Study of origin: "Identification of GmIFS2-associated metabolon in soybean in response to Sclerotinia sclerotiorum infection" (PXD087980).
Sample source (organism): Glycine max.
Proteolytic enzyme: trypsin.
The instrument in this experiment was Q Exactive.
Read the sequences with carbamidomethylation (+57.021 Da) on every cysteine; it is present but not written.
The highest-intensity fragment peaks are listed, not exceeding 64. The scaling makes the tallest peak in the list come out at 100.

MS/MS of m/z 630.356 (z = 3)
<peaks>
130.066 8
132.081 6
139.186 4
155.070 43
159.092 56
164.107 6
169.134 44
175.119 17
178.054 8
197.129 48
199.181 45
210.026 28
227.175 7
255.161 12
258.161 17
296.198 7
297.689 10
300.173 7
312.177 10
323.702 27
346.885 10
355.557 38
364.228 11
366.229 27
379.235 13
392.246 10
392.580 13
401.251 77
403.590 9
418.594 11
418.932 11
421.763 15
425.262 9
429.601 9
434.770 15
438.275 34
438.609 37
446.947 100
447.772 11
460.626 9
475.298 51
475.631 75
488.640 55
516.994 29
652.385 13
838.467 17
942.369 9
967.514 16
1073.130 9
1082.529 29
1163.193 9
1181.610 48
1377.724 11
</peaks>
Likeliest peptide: ILWVPVVDEWNLLHR [99%]
Share of listed intensity explained: 23%; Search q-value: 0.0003; Observed mass: 1888.046 Da; Residues the ladder does not order: W3-V4, P5-V6, N11-L12
Peak identities: Imm-W 159.092, y9 1181.610, a2 199.181, y8 1082.529, y1 175.119, y6 838.467, y7 967.514, y5 652.385, y11 1377.724, y2 312.177, y3 425.262, VPV internal 296.198, b2 227.175